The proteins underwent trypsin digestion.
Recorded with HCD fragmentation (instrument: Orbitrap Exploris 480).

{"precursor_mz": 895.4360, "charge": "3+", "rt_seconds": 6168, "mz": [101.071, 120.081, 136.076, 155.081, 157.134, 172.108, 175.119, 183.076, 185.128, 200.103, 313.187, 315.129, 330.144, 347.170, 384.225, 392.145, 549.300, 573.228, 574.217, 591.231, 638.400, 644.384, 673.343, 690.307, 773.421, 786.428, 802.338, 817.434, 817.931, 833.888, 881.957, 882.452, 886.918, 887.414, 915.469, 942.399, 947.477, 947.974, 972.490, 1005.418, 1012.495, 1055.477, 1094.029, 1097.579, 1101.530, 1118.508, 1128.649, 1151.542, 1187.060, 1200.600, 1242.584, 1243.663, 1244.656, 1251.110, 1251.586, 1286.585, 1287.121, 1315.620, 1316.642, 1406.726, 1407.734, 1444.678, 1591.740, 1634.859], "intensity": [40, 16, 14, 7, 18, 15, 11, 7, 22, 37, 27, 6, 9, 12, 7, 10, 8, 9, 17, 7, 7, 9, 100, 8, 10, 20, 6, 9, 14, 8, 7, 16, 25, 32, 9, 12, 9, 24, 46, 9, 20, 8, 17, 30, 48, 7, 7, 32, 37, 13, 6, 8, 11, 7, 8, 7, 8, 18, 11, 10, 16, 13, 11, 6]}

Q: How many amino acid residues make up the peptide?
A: Length: 24 residues.

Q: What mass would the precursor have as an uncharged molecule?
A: 2683.286 Da [(m/z − 1.00728) × 3].

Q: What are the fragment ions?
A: 175.119 is y(1) | 644.384 is y(6) | 773.421 is y(7) | 1128.649 is y(10) | 1243.663 is y(11) | 1406.726 is y(12) | 817.434 is y(15)++ | 881.957 is y(16)++ | 947.477 is y(17)++ | 185.128 is b(2) | 313.187 is b(3) | 384.225 is b(4) | 157.134 is a(2) | 101.071 is Imm-Q | 136.076 is Imm-Y | 817.931 is y(15)++ isotope | 1244.656 is y(11) isotope | 1407.734 is y(12) isotope

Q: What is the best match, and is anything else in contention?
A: IAQADYEMEGAVYDLNKEGAEIVR [very high, 99%]
Probable second peptide in the scan: QAFEDVEGEIPWNTR (2+, m/z 895.92): 200.103 is b(2) | 347.170 is b(3) | 673.343 is y(5) | 690.307 is b(6) | 786.428 is y(6) | 915.469 is y(7) | 972.490 is y(8) | 1005.418 is b(9) | 1101.530 is y(9) | 1118.508 is b(10) | 1200.600 is y(10) | 1444.678 is y(12) | 1591.740 is y(13)